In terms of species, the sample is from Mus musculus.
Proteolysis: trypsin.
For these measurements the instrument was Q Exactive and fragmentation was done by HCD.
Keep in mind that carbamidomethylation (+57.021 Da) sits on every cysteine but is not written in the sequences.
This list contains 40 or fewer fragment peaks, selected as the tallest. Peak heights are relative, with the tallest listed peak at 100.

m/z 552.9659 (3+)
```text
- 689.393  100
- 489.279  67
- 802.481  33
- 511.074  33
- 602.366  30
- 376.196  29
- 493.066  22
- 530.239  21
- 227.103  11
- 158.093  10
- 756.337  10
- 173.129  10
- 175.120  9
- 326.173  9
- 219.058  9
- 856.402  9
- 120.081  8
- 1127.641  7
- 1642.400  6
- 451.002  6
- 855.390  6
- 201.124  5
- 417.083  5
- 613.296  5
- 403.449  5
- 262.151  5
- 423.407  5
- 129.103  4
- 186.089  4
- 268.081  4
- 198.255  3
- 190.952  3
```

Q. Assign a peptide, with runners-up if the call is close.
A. NALCAPEVISLINSR
Probability correct: 99%

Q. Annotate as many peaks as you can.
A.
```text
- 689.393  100 y6
- 489.279  67 y4
- 802.481  33 y7
- 511.074  33 n/a
- 602.366  30 y5
- 376.196  29 y3
- 493.066  22 n/a
- 530.239  21 b5
- 227.103  11 internal PE
- 158.093  10 a2
- 756.337  10 b7
- 173.129  10 internal IS-CO
- 175.120  9 y1
- 326.173  9 internal PEV
- 219.058  9 n/a
- 856.402  9 n/a
- 120.081  8 n/a
- 1127.641  7 y10
- 1642.400  6 n/a
- 451.002  6 n/a
- 855.390  6 b8
- 201.124  5 internal IS
- 417.083  5 n/a
- 613.296  5 n/a
- 403.449  5 n/a
- 262.151  5 y2
- 423.407  5 n/a
- 129.103  4 n/a
- 186.089  4 b2
- 268.081  4 n/a
- 198.255  3 n/a
- 190.952  3 n/a
```